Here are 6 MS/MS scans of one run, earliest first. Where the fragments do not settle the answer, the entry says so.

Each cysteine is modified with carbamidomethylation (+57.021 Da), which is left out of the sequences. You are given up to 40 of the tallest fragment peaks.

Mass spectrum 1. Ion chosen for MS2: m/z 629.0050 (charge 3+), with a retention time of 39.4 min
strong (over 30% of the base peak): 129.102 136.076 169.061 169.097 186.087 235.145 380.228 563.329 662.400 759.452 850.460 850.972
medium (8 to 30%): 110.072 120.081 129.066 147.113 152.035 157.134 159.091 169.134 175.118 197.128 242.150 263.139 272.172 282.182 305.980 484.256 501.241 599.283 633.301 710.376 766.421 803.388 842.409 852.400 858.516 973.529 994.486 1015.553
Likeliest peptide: GQPALW[Oxidation]DKDVPVYKPR
Assignment confidence: leaning, 70%
Identified fragments:
175.118 y1
272.172 y2
563.329 y4
662.400 y5
759.452 y6
380.228 y6(2+)
858.516 y7
973.529 y8
766.421 y12(2+)
850.460 y14(2+)
186.087 b2
169.061 b2-NH3
169.097 int PA
169.134 int VP-CO
197.128 int VP
235.145 int VY-CO
263.139 int VY
282.182 int PAL
484.256 int PALW[Oxidation]
599.283 int PALW[Oxidation]D
136.076 imm(Y)
159.091 imm(W)

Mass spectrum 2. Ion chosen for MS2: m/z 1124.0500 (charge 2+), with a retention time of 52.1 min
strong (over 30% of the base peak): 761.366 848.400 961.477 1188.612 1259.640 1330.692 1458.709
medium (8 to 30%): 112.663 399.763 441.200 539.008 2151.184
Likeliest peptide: ELSENSQQAANILSGACGLQR picked at isotope +1
Assignment confidence: fairly confident, 85%
Identified fragments:
761.366 y7
848.400 y8
961.477 y9
1188.612 y11
1259.640 y12
1330.692 y13
441.200 b4-H2O

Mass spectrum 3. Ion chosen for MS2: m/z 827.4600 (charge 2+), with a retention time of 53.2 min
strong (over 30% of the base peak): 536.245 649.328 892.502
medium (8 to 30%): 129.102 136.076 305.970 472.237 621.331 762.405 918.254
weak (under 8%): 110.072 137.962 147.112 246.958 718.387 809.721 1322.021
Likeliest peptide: unknown

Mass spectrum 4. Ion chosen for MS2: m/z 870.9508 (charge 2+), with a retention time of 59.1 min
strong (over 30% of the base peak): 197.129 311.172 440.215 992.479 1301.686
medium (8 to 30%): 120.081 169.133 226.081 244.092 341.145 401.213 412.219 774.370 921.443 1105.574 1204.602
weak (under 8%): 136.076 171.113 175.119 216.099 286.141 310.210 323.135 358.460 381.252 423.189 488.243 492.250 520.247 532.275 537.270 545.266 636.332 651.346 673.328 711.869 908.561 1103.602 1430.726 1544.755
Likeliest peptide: [Delta:H(2)C(2)]-VANEPVLAFTQGSPER
Assignment confidence: fairly confident, 85%
Identified fragments:
175.119 y1
401.213 y3
488.243 y4
545.266 y5
673.328 y6
774.370 y7
921.443 y8
992.479 y9
1105.574 y10
1301.686 y12
651.346 y12(2+)
1430.726 y13
1544.755 y14
197.129 b2
311.172 b3
440.215 b4
537.270 b5
636.332 b6
423.189 b4-NH3
520.247 b5-NH3
169.133 a2
412.219 a4
216.099 int NE-CO
226.081 int NE-H2O
244.092 int NE
310.210 int PVL
323.135 int NEP-H2O
341.145 int NEP
381.252 int PVLA
120.081 imm(F)

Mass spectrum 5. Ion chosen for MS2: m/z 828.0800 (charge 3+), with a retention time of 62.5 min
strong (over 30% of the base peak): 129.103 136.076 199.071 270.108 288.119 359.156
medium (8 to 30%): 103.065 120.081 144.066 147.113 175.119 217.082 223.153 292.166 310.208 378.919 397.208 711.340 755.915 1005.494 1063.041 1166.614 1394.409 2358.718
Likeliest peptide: DTAALMDENNLKLDLLEANSYK picked at isotope +1
Assignment confidence: fairly confident, 90%
Identified fragments:
147.113 y1
397.208 y3
1005.494 y17(2+)
217.082 b2
288.119 b3
359.156 b4
129.103 y1-H2O
292.166 y2-H2O
199.071 b2-H2O
270.108 b3-H2O
136.076 imm(Y)

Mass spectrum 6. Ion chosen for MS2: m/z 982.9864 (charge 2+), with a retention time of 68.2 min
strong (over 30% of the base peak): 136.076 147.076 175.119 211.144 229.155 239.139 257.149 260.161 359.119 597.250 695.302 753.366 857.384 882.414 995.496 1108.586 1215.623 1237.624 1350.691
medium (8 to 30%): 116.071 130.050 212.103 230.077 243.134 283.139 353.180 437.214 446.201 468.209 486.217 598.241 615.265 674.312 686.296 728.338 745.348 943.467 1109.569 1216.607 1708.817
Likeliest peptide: [Acetyl]-TLNDELEIIEGMKFDR
Assignment confidence: leaning, 70%
Identified fragments:
175.119 y1
437.214 y3
753.366 y6
882.414 y7
995.496 y8
1108.586 y9
1237.624 y10
1350.691 y11
1708.817 y14
257.149 b2
486.217 b4
615.265 b5
728.338 b6
857.384 b7
239.139 b2-H2O
353.180 b3-H2O
468.209 b4-H2O
597.250 b5-H2O
598.241 b5-NH3
116.071 a1
229.155 a2
230.077 int ND
243.134 int EL
359.119 int NDE

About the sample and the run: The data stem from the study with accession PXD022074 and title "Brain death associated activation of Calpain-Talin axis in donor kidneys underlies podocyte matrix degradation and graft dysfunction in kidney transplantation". The sample under study is from Homo sapiens. Sample conditions: run type: fraction series; material: kidney cortex biopsy, pooled; fraction: gel slice 12. Proteins were subjected to digestion with trypsin. Instrument used: Q Exactive HF.